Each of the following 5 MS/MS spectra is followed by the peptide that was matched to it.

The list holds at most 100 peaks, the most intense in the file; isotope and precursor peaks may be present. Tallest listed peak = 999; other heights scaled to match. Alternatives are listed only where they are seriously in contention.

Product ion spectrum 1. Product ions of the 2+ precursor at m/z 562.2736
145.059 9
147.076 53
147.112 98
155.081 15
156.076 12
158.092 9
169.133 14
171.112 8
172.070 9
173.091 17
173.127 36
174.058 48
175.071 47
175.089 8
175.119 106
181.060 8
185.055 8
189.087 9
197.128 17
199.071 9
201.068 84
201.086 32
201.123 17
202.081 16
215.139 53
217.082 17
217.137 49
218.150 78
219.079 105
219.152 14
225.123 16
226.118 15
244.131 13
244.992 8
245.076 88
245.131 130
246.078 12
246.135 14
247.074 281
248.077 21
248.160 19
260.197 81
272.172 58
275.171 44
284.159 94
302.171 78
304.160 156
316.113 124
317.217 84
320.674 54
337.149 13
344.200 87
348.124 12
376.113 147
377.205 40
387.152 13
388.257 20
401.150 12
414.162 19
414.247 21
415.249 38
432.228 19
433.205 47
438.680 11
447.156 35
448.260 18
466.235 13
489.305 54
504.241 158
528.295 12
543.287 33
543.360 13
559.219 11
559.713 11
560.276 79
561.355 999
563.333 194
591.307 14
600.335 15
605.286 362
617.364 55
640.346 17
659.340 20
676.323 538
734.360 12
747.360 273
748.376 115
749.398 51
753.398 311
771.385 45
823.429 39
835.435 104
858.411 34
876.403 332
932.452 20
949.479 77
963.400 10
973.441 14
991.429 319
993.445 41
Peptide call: SSNSMQTIQK
Confidence: 0.90
Identified fragments:
y1 147.112
y2 275.171
y3 388.257
y4 489.305
y5 617.364
y7 835.435
y8 949.479
b2 175.071
y5-17 600.335
y8-17 932.452
y8-18(2+) 466.235
a2 147.076

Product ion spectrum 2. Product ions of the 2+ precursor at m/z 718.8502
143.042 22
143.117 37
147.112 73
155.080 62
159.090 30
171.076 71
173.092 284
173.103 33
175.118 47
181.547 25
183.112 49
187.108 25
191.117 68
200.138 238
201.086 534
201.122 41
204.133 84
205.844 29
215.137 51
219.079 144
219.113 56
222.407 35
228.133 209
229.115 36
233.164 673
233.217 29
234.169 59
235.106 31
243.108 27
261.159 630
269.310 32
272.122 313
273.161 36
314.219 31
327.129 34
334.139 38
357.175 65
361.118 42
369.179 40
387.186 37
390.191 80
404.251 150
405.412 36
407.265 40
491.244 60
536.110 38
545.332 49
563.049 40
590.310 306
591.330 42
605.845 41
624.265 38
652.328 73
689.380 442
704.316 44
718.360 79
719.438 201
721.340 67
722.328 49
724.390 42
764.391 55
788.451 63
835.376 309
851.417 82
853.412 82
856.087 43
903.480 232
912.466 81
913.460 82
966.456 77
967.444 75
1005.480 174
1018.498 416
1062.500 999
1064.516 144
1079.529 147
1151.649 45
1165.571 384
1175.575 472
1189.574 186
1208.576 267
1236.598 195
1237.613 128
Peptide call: AEAFDDVVGETVGK
Confidence: 0.99
Identified fragments:
y1 147.112
y2 204.133
y4 404.251
y6 590.310
y7 689.380
y8 788.451
y9 903.480
y10 1018.498
y11 1165.571
y12 1236.598
b2 201.086
b3 272.122
y2-17 187.108
a2 173.092
AFD internal 334.139
VGET internal 387.186

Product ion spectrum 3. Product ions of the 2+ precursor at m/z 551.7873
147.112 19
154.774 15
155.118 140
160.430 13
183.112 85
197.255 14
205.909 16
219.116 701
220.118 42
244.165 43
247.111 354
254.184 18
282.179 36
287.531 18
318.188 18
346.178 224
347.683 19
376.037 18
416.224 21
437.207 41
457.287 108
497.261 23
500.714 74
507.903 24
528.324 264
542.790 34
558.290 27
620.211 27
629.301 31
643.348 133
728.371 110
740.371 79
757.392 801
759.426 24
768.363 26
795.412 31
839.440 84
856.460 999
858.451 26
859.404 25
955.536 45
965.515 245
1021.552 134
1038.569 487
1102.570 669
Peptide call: M(+15.99)VVNDAGRPK
Confidence: 0.99
Identified fragments:
y1 147.112
y2 244.165
y4 457.287
y5 528.324
y6 643.348
y7 757.392
y8 856.460
y9 955.536
b2 247.111
b3 346.178
b8 859.404
y7-17 740.371
y8-17 839.440
b2-64 183.112
b3-64 282.179
b8-64 795.412
a2 219.116
a3 318.188
precursor 1102.570
a2 13C 220.118

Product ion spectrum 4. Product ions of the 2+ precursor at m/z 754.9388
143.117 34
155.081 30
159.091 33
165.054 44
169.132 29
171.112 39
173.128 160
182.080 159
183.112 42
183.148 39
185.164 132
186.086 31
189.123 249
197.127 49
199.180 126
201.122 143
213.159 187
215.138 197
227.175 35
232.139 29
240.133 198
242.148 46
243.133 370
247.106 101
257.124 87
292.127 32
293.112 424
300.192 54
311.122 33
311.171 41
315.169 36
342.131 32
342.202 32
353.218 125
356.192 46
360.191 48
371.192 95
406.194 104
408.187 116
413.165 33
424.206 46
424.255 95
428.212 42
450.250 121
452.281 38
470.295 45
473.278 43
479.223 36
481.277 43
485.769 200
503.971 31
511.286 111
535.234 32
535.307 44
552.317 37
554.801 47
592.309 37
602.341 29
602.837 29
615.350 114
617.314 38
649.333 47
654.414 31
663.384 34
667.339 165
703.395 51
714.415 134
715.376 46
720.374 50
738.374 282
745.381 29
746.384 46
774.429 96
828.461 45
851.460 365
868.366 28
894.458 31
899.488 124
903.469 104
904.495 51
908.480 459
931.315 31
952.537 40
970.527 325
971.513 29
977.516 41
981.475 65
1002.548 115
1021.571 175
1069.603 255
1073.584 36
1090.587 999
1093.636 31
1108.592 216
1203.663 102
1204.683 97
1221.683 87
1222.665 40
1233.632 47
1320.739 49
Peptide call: LEQGPAAAIGLSLVIG
Confidence: 0.99
Identified fragments:
y2 189.123
b2 243.133
b3 371.192
b4 428.212
b7 667.339
b8 738.374
b9 851.460
b10 908.480
b11 1021.571
b12 1108.592
b13 1221.683
b14 1320.739
y2-18 171.112
y5-18 470.295
b7-18 649.333
b8-18 720.374
b12-18 1090.587
b13-18 1203.663
a2 215.138
PAA internal 240.133
AIG internal 242.148
SLV internal 300.192
PAAA internal 311.171
PAAAI internal 424.255
PAAAIG internal 481.277

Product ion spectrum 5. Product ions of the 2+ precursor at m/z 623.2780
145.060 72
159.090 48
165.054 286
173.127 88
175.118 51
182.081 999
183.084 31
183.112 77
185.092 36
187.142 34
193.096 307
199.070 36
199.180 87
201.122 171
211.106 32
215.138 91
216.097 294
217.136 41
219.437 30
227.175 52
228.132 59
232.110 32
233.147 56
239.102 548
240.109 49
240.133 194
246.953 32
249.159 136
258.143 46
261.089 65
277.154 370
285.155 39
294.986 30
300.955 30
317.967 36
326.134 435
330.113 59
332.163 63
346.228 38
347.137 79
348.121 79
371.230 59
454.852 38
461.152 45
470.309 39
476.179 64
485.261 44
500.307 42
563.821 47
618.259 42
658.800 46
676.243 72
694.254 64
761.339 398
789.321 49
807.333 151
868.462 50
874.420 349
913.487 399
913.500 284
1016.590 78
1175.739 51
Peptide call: SQMESMLISGY
Confidence: 0.99
Identified fragments:
y1 182.081
y2 239.102
y3 326.134
b2 216.097
b3 347.137
b4 476.179
b6 694.254
b7 807.333
b2-17 199.070
b3-17 330.113
b6-18 676.243
b7-18 789.321
ISG-18 internal 240.133
ISG internal 258.143
SML internal 332.163
MES internal 348.121
LISG internal 371.230
y1 13C 183.084

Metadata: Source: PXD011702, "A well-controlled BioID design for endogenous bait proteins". The sample derives from Homo sapiens. The study develops a BioID proximity-labelling design for endogenous p53 in which a T2A-BirA* module is knocked into the TP53 locus and a base editor converts T2A cleavage into a p53-BirA* fusion, giving isogenic control and bait populations. Endogenous-design samples are compared with forced overexpression of p53-BirA* and parental controls by label-free quantification after doxorubicin treatment, in biological triplicate. Enzymatic digestion was performed using trypsin. The instrument used was Q Exactive. The peak lists were processed by MaxQuant, which moves fragments of known charge to their 1+ m/z.